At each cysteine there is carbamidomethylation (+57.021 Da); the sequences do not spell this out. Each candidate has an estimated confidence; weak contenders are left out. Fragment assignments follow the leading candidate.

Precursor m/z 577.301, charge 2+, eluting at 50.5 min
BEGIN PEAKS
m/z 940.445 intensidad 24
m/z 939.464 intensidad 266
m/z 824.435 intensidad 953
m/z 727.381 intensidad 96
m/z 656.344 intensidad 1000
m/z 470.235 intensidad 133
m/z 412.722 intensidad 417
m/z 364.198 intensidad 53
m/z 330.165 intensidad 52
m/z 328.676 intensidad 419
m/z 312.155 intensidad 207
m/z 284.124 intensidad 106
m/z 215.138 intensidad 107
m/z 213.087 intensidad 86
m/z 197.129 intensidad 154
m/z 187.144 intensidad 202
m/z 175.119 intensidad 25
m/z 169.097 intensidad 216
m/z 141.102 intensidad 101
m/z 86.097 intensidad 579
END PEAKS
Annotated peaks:
175.12  y1 +R
656.34  y6
328.68  y6++
727.38  y7 +A
364.20  y7++
824.44  y8 +P
412.72  y8++
939.46  y9 +D
470.24  y9++
215.14  b2 +LT
330.17  b3 +D
197.13  b2-H2O
312.16  b3-H2O
187.14  a2
141.10  int(PA-CO)
169.10  int(PA)
213.09  int(DP)
284.12  int(DPA)
86.10  imm(L/I)
Leading candidate: LTDPAPNAAQR [99%]
Formula: C48H80N16O17
Bond coverage: 5 of 10
Protein match: Putative NAD(P)H nitroreductase (PP_4506, Q88EF9)
Location: 16-26
Species: Pseudomonas putida
Residues whose order the peaks leave open: L1-T2, P6-Q10

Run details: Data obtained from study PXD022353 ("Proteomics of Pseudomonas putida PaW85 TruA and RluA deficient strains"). Organism of origin: Pseudomonas putida KT2440. Conditions of this sample: strain: PaW85 (KT2440 isogenic); material: whole cells; genotype: truA deletion; medium: M9 glucose + casamino acids; time: mid-log phase. Proteins were cut into peptides with trypsin. Acquisition instrument: LTQ Orbitrap XL.